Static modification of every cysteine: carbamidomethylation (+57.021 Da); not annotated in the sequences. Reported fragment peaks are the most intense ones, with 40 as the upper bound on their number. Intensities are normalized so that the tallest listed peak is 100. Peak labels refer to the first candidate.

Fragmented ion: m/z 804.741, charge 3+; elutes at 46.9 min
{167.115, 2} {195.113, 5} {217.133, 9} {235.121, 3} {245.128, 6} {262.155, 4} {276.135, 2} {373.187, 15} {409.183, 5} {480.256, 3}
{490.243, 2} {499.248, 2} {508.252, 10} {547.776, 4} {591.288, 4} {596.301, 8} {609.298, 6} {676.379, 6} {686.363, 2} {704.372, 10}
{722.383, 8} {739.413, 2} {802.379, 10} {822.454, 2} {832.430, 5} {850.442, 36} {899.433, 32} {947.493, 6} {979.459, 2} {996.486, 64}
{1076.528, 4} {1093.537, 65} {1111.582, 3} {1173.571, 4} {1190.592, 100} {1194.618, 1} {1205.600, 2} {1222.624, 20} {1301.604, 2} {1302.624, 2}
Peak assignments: 591.288 = y6 | 802.379 = y8 | 899.433 = y9 | 996.486 = y10 | 1093.537 = y11 | 1190.592 = y12 | 409.183 = b4 | 508.252 = b5 | 609.298 = b6 | 722.383 = b7 | 850.442 = b8 | 947.493 = b9 | 1222.624 = b11 | 979.459 = y10-17 | 1173.571 = y12-17 | 490.243 = b5-18 | 704.372 = b7-18 | 832.430 = b8-18 | 1205.600 = b11-17 | 480.256 = a5 | 195.113 = int(PP) | 217.133 = int(PF-28) | 235.121 = int(PH) | 245.128 = int(PF) | 276.135 = int(FQ) | 373.187 = int(QPF) | 676.379 = int(PHVTIQ)
Best match: SSPHVTIQPFQPPPPPNSASGNR (0.99)
Molecular formula: C106H162N32O33 | Theoretical neutral mass: 2411.1982 Da | From protein: Thiaminase-2/PQQC domain-containing protein (SMACR_01058, A0A8S8ZRV8) | Position in protein: 360-382 | Organism: Sordaria macrospora | Observed mass: 2411.201 Da | Termini: one end was not made by the enzyme

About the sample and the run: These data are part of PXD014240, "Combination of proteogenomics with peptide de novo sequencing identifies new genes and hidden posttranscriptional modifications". In terms of species, the sample is from Sordaria macrospora. Recorded for this sample: strain: R19027 (wild type); genotype: wild type; genome: PRJNA391581; material: mycelium; time: 7 days; medium: BMM liquid medium; method: trypsin digestion, pH 8. The protease here was trypsin.